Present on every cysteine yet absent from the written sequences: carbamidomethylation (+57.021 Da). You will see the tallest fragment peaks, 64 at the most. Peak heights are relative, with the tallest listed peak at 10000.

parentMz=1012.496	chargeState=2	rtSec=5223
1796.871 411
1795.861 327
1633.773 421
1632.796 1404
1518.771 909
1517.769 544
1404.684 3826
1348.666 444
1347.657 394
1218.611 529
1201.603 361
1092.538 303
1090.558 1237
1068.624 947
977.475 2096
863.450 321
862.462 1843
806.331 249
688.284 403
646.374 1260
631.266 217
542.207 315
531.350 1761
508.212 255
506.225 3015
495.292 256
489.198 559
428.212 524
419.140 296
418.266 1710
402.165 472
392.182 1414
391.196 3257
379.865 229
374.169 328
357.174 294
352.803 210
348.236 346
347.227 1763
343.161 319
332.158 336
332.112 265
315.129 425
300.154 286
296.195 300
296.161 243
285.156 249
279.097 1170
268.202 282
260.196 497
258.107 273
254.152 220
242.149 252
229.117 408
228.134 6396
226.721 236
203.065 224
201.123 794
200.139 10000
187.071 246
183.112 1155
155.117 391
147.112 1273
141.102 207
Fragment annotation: 147.112 is y1 | 260.196 is y2 | 347.227 is y3 | 418.266 is y4 | 531.350 is y5 | 646.374 is y6 | 862.462 is y8 | 977.475 is y9 | 1090.558 is y10 | 1218.611 is y11 | 1347.657 is y12 | 1404.684 is y13 | 1517.769 is y14 | 1632.796 is y15 | 1795.861 is y16 | 228.134 is b2 | 391.196 is b3 | 506.225 is b4 | 1201.603 is y11-NH3 | 374.169 is b3-NH3 | 489.198 is b4-NH3 | 200.139 is a2 | 183.112 is int. SL-H2O | 187.071 is int. GE | 201.123 is int. SL | 203.065 is int. DS | 229.117 is int. DI | 242.149 is int. QL | 258.107 is int. EQ | 279.097 is int. YD | 300.154 is int. IGE | 315.129 is int. GEQ | 357.174 is int. QLD | 392.182 is int. LYD | 428.212 is int. IGEQ | 1348.666 is y12+i | 1518.771 is y14+i | 1796.871 is y16+i
Interpretation: NLYDIGEQLDSEDLASLK isolated at M+1
P(correct): 0.90
Also possible: none
Elemental formula: C87H139N21O34
Matched intensity: 87%
Backbone bonds with an ion: 15 of 17
From protein: Caspase-8 (CASP8, Q14790)
Location: 6-23
Species: Homo sapiens
Observed mass: 2022.977 Da (M+1 peak)

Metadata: In terms of species, the sample is from Homo sapiens. The sample: clinical group: rheumatoid arthritis; material: CD14+ monocytes; treatment: tocilizumab; time: 4 months; method: LC-MS/MS Q Exactive. Enzymatic digestion was performed using trypsin. Peptide fragmentation: HCD.